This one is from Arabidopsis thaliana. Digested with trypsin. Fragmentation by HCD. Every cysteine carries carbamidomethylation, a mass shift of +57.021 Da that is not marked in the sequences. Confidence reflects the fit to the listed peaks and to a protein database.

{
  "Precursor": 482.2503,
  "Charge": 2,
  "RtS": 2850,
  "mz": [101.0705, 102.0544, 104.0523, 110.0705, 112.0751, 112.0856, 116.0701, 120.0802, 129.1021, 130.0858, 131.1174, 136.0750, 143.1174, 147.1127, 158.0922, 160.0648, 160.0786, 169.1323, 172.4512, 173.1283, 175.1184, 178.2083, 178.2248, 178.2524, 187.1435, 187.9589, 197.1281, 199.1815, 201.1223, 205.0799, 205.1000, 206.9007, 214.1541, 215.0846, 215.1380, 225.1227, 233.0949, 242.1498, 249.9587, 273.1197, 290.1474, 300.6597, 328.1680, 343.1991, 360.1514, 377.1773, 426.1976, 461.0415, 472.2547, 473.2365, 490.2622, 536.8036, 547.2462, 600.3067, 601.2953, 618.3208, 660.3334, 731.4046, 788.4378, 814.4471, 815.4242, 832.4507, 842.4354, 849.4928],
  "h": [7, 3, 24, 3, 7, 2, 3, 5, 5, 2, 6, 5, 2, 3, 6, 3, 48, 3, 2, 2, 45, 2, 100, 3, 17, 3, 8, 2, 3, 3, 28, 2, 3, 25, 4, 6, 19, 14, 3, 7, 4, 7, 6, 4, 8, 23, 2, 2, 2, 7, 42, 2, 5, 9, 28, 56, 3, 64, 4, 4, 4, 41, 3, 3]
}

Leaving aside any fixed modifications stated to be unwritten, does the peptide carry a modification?
None.

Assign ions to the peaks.
175.1184: y1
290.1474: y2
377.1773: y3
490.2622: y4
618.3208: y5
731.4046: y6
832.4507: y7
233.0949: b2
158.0922: y1-NH3
273.1197: y2-NH3
360.1514: y3-NH3
472.2547: y4-H2O
600.3067: y5-H2O
601.2953: y5-NH3
300.6597: y5-H2O++
814.4471: y7-H2O
815.4242: y7-NH3
215.0846: b2-H2O
328.1680: b3-H2O
205.1000: a2
173.1283: int LS-CO
187.1435: int TL-CO
197.1281: int TL-H2O
201.1223: int LS
214.1541: int LQ-CO
215.1380: int TL
242.1498: int LQ
343.1991: int TLQ
101.0705: imm. Q
104.0523: imm. M
112.0856: imm. R-NH3

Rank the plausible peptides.
MTLQLSDR (almost certain)

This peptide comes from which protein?
DNA-directed RNA polymerase I subunit 2 (NRPA2, F4I366), residues 1166 to 1173; it is shared, with other genes numbering 1.

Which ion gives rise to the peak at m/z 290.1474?
m/z 290.1474 is assigned as y2, that is, the last 2 residues (DR), charge 1+.